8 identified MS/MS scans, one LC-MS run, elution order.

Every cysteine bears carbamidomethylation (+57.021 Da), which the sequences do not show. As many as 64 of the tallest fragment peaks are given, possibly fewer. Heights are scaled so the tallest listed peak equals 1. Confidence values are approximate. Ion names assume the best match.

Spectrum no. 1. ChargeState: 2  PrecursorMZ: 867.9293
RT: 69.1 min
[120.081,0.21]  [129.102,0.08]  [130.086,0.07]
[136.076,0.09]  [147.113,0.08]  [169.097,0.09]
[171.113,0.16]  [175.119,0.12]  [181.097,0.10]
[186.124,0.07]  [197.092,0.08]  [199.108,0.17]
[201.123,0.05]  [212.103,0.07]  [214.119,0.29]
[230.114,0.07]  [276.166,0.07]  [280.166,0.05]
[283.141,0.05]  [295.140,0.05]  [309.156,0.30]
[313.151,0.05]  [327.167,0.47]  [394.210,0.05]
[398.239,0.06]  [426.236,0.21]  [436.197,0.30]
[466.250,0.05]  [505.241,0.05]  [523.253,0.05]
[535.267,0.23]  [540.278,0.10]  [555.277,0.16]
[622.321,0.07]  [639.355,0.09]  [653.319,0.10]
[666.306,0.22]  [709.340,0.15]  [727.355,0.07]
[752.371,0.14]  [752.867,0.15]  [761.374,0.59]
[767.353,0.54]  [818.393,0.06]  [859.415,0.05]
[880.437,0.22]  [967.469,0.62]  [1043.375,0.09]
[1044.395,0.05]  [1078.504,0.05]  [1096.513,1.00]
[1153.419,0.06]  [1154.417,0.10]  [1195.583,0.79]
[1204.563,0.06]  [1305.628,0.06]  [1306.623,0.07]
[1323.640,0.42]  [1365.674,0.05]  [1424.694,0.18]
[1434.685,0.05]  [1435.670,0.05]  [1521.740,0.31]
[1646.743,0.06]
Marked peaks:
int PT-CO: 171.11
y1: 175.12
int PT-H2O: 181.10
a2: 186.12
b2-NH3: 197.09
int PT: 199.11
int SL: 201.12
int NP: 212.10
b2: 214.12
int TQ: 230.11
y2: 276.17
int NPT-H2O: 295.14
int PTQ-H2O: 309.16
int NPT: 313.15
int PTQ: 327.17
b4-H2O: 394.21
int PTQV: 426.24
y3: 436.20
b5-NH3: 523.25
y4: 535.27
b5: 540.28
int PTQVE: 555.28
b6-NH3: 622.32
y11-H2O(2+): 653.32
y5: 666.31
y13-H2O(2+): 752.37
y13-NH3(2+): 752.87
y13(2+): 761.37
y6: 767.35
y14(2+): 818.39
parent-NH3(2+): 859.42
y7: 880.44
y8: 967.47
y9-H2O: 1078.50
y9: 1096.51
y10: 1195.58
y11-H2O: 1305.63
y11-NH3: 1306.62
y11: 1323.64
y12: 1424.69
y13: 1521.74
Peptide call: VNPTQVESLTMVCTR
Certainty: very strong
Alternative assignments: n/a
Formula: C71H123N21O25S2 | Protein match: Fumarate hydratase class II (fumC, A0ABX6ELF4) | Neutral mass: 1733.844 Da | Residues the ladder does not order: none

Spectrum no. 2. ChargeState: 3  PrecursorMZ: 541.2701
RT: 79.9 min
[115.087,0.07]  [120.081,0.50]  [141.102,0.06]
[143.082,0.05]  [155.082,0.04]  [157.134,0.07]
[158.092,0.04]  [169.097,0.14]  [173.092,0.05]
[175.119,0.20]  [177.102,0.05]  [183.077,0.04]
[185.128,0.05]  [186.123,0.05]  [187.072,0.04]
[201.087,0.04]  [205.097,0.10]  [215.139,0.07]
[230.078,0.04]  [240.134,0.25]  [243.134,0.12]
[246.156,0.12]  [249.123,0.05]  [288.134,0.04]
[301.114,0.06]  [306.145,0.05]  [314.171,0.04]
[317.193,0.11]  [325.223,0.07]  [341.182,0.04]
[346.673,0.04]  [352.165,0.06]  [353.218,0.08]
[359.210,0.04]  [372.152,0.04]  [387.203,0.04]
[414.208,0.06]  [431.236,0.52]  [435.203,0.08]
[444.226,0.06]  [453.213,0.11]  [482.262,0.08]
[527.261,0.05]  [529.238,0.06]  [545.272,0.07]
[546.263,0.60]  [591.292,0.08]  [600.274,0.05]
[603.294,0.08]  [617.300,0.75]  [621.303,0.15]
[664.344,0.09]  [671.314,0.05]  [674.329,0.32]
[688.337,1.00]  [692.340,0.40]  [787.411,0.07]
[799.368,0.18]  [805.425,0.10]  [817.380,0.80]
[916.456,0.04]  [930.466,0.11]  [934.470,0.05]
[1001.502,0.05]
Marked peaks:
int AA-CO: 115.09
F immonium: 120.08
int PA-CO: 141.10
int AA: 143.08
int AI-CO: 157.13
y1-NH3: 158.09
int PA: 169.10
int EA-CO: 173.09
y1: 175.12
a2: 177.10
int EA-H2O: 183.08
int AI: 185.13
int AD: 187.07
int EA: 201.09
b2: 205.10
int IE-CO: 215.14
int DN: 230.08
int PAA: 240.13
int IE: 243.13
y2: 246.16
int FT: 249.12
int GFT-H2O: 288.13
int ADN: 301.11
int GFT: 306.15
int AIE: 314.17
y3: 317.19
int TPAA: 341.18
b3: 352.17
int PAAI: 353.22
int AADN: 372.15
y4-NH3: 414.21
y4: 431.24
b4-H2O: 435.20
b4: 453.21
int PAAIE: 482.26
y5-NH3: 529.24
y5: 546.26
y6-NH3: 600.27
b6-H2O: 603.29
y6: 617.30
b6: 621.30
a7: 664.34
y7-NH3: 671.31
b7-H2O: 674.33
y7: 688.34
b7: 692.34
b8-H2O: 787.41
y8-H2O: 799.37
b8: 805.43
y8: 817.38
b9-H2O: 916.46
y9: 930.47
b9: 934.47
y10: 1001.50
Peptide call: FGFTPAAIEAADNAAR
Certainty: very strong
Alternative assignments: n/a
Formula: C72H108N20O23 | Neutral mass: 1620.788 Da | Residues the ladder does not order: F1-G2, P5-A6

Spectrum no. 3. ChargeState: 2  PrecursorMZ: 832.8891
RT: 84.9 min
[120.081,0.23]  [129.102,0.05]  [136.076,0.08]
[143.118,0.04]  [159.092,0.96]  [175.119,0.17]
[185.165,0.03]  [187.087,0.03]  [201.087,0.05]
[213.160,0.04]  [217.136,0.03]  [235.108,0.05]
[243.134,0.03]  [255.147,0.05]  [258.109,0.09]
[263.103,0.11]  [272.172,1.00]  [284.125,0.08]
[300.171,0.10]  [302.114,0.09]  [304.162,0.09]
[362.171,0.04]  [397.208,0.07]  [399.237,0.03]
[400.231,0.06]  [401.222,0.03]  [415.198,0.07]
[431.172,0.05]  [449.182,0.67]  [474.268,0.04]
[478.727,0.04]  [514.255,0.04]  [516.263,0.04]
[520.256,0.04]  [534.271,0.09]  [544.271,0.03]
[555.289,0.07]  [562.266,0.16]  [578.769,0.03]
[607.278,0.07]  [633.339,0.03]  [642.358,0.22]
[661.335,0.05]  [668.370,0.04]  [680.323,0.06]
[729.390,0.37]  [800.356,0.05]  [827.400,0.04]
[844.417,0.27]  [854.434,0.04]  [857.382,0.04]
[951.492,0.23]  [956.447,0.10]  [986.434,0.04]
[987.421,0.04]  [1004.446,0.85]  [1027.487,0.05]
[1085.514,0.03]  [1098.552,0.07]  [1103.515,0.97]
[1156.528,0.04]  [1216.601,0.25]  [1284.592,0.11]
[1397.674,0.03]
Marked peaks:
F immonium: 120.08
W immonium: 159.09
y1: 175.12
int IV-CO: 185.17
int IV: 213.16
a2: 235.11
int IE: 243.13
b2: 263.10
int WI: 300.17
int DW: 302.11
y2: 304.16
y3-H2O: 399.24
int DWI: 415.20
b3-H2O: 431.17
b3: 449.18
y4: 474.27
a4: 534.27
b4: 562.27
a5: 633.34
y6: 642.36
b5: 661.34
y7: 729.39
y8: 844.42
y9-H2O: 986.43
y9-NH3: 987.42
y9: 1004.45
y10-H2O: 1085.51
y10: 1103.52
y11: 1216.60
Peptide call: FDWIVCDSPAGIER
Certainty: very strong
Alternative assignments: n/a
Formula: C74H109N19O23S | Protein match: Septum site-determining protein MinD (minD, A0A3G8M882) | Neutral mass: 1663.764 Da | Residues the ladder does not order: F1-D2, P9-A10, G11-I12

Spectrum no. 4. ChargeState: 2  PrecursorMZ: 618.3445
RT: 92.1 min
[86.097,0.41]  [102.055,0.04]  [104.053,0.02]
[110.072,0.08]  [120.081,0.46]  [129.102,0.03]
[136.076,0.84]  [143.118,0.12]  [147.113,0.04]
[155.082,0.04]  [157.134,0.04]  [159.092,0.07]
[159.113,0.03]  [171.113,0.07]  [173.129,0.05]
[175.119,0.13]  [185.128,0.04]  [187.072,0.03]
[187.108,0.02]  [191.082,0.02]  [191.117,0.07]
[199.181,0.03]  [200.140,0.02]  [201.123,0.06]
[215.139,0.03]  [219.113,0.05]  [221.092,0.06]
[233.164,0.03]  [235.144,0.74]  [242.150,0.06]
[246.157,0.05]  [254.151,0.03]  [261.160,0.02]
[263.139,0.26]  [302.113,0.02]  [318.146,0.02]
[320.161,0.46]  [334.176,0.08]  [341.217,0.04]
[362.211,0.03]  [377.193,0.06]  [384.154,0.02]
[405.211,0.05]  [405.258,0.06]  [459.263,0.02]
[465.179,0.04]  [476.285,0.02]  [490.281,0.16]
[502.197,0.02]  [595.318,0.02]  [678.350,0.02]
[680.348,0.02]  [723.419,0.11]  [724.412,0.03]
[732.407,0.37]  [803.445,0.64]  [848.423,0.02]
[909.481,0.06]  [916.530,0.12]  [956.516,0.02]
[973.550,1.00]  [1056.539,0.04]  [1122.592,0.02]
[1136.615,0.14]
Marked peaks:
L/I immonium: 86.10
E immonium: 102.06
M immonium: 104.05
Y immonium: 136.08
int GL-CO: 143.12
int LA-CO: 157.13
int GL: 171.11
y1: 175.12
int LA: 185.13
int YG: 221.09
a2: 235.14
int GLA: 242.15
y2: 246.16
b2: 263.14
b3: 320.16
int YGL: 334.18
y3: 377.19
int YGLA: 405.21
y4: 490.28
y6: 732.41
y7: 803.45
y8: 916.53
y9-NH3: 956.52
y9: 973.55
y10: 1136.62
Peptide call: VYGLALELMAR
Certainty: very strong
Alternative assignments: n/a
Formula: C56H94N14O15S | Neutral mass: 1234.674 Da | Residues the ladder does not order: L6-E7

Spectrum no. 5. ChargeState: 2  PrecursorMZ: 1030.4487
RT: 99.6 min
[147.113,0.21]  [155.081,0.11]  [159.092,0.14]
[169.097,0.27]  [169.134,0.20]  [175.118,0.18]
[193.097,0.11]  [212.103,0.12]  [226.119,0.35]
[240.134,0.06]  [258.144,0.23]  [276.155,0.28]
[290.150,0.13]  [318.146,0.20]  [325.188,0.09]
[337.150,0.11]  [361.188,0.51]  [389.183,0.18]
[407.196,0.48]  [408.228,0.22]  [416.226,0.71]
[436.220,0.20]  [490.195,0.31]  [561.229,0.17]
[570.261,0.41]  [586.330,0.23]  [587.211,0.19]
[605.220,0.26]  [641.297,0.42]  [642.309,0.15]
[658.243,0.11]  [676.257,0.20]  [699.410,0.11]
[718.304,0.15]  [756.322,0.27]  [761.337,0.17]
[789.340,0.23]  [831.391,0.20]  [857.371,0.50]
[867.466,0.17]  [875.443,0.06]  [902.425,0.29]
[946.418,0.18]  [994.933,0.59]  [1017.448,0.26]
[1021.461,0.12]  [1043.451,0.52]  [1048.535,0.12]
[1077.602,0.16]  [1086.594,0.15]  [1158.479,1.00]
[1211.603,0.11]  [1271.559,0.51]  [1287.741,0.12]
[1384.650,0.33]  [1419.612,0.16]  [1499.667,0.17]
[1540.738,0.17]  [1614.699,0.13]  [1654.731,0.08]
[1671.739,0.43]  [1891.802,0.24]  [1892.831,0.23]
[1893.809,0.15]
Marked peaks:
y1: 147.11
int PG: 155.08
W immonium: 159.09
b2: 169.10
b3: 226.12
y2-H2O: 258.14
y2: 276.16
int PGY: 318.15
a4: 361.19
b4: 389.18
y3: 407.20
int PGYGD: 490.20
b6: 561.23
y4: 570.26
int PGYGDD: 605.22
y5: 641.30
b7-H2O: 658.24
b7: 676.26
y6: 756.32
b8: 789.34
y7: 857.37
b9: 902.43
y17(2+): 994.93
b10: 1017.45
y8: 1043.45
y9: 1158.48
y10: 1271.56
y11: 1384.65
b13: 1419.61
y12: 1499.67
y13: 1614.70
y16: 1891.80
Peptide call: APGYGDDLIDWTDAYMEK
Certainty: very strong
Alternative assignments: n/a
Formula: C92H130N20O32S | Protein match: exopolyphosphatase (ppx, A0ABX6EHZ0) | Neutral mass: 2058.883 Da | Residues the ladder does not order: none

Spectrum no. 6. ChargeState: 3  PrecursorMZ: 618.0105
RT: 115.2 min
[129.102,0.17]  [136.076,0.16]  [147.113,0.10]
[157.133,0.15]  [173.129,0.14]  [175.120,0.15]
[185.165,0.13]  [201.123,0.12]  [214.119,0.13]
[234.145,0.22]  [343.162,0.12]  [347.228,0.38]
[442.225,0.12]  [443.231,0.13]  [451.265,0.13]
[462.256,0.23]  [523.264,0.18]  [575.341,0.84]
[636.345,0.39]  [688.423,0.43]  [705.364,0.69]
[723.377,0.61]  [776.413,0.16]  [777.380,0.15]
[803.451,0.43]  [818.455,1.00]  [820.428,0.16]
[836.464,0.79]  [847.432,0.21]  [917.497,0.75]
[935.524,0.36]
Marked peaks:
y1-H2O: 129.10
y1: 147.11
int LS-CO: 173.13
int LS: 201.12
int VN: 214.12
y2: 234.15
int NDL: 343.16
y3: 347.23
y4: 462.26
b6: 523.26
y5: 575.34
b7: 636.35
y6: 688.42
b8-H2O: 705.36
b8: 723.38
y7: 803.45
b9-H2O: 818.46
b9: 836.46
y8: 917.50
b10: 935.52
Peptide call: ASGAHVLSLVNDLLDLSK
Certainty: very strong
Alternative assignments: n/a
Formula: C81H138N22O27 | Neutral mass: 1851.010 Da | Residues the ladder does not order: A1-V6

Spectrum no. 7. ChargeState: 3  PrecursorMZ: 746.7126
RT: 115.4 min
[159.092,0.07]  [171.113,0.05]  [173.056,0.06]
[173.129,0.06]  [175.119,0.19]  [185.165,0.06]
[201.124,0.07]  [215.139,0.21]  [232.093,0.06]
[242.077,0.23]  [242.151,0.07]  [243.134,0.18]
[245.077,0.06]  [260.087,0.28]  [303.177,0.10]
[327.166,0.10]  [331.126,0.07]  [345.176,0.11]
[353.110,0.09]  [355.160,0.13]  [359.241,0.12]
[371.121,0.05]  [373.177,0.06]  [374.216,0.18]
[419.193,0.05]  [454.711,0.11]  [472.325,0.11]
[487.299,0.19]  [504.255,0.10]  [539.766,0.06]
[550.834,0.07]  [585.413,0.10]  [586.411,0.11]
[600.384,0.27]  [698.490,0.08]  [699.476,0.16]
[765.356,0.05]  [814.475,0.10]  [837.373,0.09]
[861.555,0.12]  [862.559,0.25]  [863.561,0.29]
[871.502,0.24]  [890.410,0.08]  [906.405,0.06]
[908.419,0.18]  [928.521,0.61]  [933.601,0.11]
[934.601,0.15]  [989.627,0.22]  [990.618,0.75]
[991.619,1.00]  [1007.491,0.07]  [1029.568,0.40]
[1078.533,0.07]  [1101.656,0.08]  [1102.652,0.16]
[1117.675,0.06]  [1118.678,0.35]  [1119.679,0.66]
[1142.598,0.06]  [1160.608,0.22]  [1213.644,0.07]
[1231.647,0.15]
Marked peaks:
y1: 175.12
a2: 215.14
int AVA: 242.15
b2: 243.13
y3: 303.18
int TGGD: 331.13
y4: 374.22
y5: 487.30
y6: 600.38
y8: 814.48
b8: 837.37
y9: 871.50
b9-H2O: 890.41
b9: 908.42
y10: 928.52
b10: 1007.49
y11: 1029.57
b11: 1078.53
y12-H2O: 1142.60
y12: 1160.61
y13-H2O: 1213.64
y13: 1231.65
Peptide call: IEAGTYAMAVAMTGGDVLLAGAR
Certainty: very strong
Alternative assignments: n/a
Formula: C96H160N26O31S2 | Neutral mass: 2237.116 Da | Residues the ladder does not order: I1-E2, A3-M8, D16-V17, G21-A22

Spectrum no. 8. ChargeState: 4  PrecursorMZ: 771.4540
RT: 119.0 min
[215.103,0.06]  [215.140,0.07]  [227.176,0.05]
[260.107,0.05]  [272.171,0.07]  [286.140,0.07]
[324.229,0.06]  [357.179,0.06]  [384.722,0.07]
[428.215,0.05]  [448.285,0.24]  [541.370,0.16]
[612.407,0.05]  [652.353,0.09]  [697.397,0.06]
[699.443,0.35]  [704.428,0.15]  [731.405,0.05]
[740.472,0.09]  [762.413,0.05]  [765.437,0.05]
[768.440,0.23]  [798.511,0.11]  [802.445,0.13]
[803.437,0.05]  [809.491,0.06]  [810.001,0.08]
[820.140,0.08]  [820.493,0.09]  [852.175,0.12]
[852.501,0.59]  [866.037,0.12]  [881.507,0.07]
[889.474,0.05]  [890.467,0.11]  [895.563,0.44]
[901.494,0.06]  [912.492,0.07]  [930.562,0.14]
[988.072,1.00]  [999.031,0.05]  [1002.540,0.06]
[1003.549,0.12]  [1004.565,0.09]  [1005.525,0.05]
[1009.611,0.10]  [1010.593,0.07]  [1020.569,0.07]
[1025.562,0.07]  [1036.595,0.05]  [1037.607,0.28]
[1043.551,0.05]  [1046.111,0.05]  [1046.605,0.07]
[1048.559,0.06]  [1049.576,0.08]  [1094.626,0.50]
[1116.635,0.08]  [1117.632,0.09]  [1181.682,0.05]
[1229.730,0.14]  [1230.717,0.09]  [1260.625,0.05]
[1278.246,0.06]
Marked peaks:
int DV: 215.10
int LL: 227.18
int PIL: 324.23
b8(2+): 384.72
y9(2+): 448.29
y5: 541.37
y6: 612.41
b7: 697.40
y7: 699.44
b14(2+): 704.43
b8: 768.44
y8: 798.51
b16(2+): 809.49
b17(2+): 866.04
b9: 881.51
y9: 895.56
b18(2+): 930.56
b19(2+): 988.07
y10: 1009.61
b11: 1025.56
b20(2+): 1037.61
b21(2+): 1094.63
Peptide call: TRPISAAAISGLLRPILEDVNPVSAPILAK
Certainty: very strong
Alternative assignments: n/a
Formula: C139H240N38O40 | Neutral mass: 3081.787 Da | Residues the ladder does not order: T1-A7, S10-G11, L12-R14, P15-I16, P26-K30

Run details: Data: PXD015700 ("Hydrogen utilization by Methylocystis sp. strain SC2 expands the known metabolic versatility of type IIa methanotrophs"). Sampled organism(s): Methylocystis hydrogenophila. Recorded for this sample: strain: SC2; material: cells. Proteins were digested with trypsin. Mass spectrometer: Q Exactive.